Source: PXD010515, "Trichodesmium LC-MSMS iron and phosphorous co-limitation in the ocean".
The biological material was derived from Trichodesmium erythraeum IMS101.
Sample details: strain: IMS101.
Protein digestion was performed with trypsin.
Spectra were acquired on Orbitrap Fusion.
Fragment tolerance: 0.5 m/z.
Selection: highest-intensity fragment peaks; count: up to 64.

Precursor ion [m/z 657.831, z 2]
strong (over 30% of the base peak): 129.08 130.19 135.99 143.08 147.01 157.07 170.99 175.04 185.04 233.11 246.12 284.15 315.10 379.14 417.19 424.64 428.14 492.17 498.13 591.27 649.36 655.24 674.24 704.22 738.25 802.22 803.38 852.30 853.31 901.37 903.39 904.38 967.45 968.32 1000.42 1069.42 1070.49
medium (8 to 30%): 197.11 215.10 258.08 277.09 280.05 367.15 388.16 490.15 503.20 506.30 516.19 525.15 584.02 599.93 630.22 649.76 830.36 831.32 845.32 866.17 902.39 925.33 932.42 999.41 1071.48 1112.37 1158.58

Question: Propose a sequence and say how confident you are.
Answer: GLLTQM(ox)YIGM(ox)R
Match confidence: confident

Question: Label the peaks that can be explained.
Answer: 802.22 y6, 135.99 imm(Y), 175.04 y1, 379.14 y3, 803.38 y6 isotope, 143.08 a2, 170.99 b2, 655.24 y5, 492.17 y4, 284.15 b3, 157.07 y1-H2O, 367.15 b4-H2O, 516.19 y8++